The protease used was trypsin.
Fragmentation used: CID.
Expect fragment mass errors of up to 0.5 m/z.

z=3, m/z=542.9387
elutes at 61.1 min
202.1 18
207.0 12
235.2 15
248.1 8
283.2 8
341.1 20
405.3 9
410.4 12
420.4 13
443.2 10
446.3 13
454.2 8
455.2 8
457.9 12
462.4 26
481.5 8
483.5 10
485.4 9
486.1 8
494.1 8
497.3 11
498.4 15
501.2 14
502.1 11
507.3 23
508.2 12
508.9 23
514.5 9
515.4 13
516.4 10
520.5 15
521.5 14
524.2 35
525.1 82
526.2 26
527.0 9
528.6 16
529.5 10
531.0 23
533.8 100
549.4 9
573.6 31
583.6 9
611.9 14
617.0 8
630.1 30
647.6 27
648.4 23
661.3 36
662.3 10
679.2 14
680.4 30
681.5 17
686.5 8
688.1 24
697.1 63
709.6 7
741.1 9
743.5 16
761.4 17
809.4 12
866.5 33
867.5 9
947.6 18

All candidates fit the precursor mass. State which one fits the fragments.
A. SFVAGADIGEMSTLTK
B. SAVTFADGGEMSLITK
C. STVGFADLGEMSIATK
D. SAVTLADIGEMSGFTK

Choice A (SFVAGADIGEMSTLTK).

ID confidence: 0.99
Peak annotations: 235.2 -> b2; 405.3 -> b4; 462.4 -> y4 or b5; 515.4 -> b6-H2O; 549.4 -> y5; 583.6 -> y11++ or b12++; 611.9 -> y12++; 647.6 -> y13++; 680.4 -> y6; 681.5 -> y6 iso1; 697.1 -> y14++; 741.1 -> b15++; 761.4 -> b8; 809.4 -> y7; 866.5 -> y8; 867.5 -> y8 iso1; 947.6 -> b10